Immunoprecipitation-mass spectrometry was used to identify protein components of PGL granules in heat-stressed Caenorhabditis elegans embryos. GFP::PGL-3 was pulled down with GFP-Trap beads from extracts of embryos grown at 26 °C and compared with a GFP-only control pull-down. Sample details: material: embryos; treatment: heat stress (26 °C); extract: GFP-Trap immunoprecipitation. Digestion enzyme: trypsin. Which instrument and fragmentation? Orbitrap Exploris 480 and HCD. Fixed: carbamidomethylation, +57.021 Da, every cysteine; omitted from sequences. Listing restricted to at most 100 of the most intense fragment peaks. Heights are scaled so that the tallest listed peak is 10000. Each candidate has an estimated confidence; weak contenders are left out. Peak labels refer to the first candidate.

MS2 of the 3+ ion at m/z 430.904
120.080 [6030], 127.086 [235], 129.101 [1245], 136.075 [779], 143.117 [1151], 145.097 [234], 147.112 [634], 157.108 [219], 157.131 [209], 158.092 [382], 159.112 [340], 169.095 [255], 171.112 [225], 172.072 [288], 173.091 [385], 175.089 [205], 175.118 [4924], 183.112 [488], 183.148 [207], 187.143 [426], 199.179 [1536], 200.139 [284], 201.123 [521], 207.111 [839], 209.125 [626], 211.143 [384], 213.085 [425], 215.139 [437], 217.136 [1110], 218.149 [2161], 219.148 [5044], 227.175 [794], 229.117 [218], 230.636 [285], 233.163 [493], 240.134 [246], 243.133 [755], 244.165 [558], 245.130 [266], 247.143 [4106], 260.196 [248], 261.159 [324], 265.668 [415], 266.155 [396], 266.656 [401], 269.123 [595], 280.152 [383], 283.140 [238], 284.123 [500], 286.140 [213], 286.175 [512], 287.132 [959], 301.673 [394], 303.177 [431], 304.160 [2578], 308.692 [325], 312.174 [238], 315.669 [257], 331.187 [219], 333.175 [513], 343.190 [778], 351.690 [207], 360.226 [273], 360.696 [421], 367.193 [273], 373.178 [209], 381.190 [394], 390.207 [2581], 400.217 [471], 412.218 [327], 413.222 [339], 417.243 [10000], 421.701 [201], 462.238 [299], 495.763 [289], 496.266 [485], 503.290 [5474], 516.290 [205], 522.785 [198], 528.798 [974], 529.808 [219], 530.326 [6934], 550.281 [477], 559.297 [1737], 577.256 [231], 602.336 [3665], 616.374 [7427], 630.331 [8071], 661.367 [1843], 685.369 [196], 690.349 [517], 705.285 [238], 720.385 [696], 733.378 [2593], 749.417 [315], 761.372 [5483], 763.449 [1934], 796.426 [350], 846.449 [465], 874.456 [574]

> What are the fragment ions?
ion	m/z
y(1)	175.118
y(2)	304.160
y(3)	417.243
y(3)^2+	209.125
y(4)	530.326
y(4)^2+	265.668
y(5)	661.367
y(5)^2+	331.187
y(9)^2+	528.798
y(10)^2+	602.336
b(5)	559.297
b(5)^2+	280.152
b(6)	630.331
b(6)^2+	315.669
b(7)	761.372
b(7)^2+	381.190
b(8)	874.456
y(1)-H2O	157.108
y(1)-NH3	158.092
y(2)-NH3	287.132
y(3)-NH3	400.217
b(10)-NH3^2+	550.281
a(2)	207.111
a(7)	733.378
int. PA	169.095
int. II-CO	199.179
int. IE-CO	215.139
int. MI-CO	217.136
int. II	227.175
int. PAA	240.134
int. IE	243.133
int. MI	245.130
immonium F	120.080

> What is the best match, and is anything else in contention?
1) SFRPAAMIIER (99%)

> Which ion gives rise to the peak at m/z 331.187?
m/z 331.187 is identified as y(5)^2+, representing the last 5 residues (MIIER), charge 2+.

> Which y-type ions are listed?
y1, y2, y3, y4, y5, y9 and y10.